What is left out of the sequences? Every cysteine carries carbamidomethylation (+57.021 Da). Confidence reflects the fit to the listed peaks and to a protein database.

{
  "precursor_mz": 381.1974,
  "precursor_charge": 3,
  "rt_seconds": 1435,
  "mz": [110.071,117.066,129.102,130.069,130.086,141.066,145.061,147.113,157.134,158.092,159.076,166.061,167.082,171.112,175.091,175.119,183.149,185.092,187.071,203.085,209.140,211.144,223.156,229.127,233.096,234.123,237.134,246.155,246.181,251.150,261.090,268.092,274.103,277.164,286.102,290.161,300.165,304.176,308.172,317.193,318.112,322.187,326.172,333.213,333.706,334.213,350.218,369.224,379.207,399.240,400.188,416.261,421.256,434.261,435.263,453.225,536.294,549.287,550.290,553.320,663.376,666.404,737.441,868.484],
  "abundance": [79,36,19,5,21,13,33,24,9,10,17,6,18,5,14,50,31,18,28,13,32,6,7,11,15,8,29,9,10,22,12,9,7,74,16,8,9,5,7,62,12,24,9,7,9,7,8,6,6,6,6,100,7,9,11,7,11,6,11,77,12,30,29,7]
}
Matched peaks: {"y1 +R": 175.119, "y2 +A": 246.155, "y3 +A": 317.193, "y4 +V": 416.261, "y5 +H": 553.320, "y5^2+": 277.164, "y6 +L": 666.404, "y6^2+": 333.706, "y7 +A": 737.441, "y7^2+": 369.224, "y8 +M": 868.484, "b2 +SG": 145.061, "b3 +E": 274.103, "y1-NH3": 158.092, "y2-NH3": 229.127, "y3-NH3": 300.165, "y5-NH3": 536.294, "a2": 117.066, "int GE-CO": 159.076, "int VA": 171.112, "int MA-CO": 175.091, "int GE": 187.071, "int MA": 203.085, "int HV-CO": 209.140, "int LH-CO": 223.156, "int EM-CO": 233.096, "int HV": 237.134, "int LH": 251.150, "int EM": 261.090, "int HVA": 308.172, "int GEM": 318.112, "int ALH": 322.187, "int LHV": 350.218, "int HVAA": 379.207, "int ALHV": 421.256, "int MALH": 453.225, "Imm-H": 110.071}
Sequences that fit:
  SGEMALHVAAR | secure, 99%
PTMs: none
Theoretical neutral mass: 1140.5710 Da
Backbone bonds with an ion: 9 of 10
Stretches of unproven order: S1-G2

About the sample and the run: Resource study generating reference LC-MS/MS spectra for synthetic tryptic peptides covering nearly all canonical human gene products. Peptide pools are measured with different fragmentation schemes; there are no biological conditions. Conditions of this sample: run type: standard. Peptides were fragmented with HCD. Source: synthetic peptides.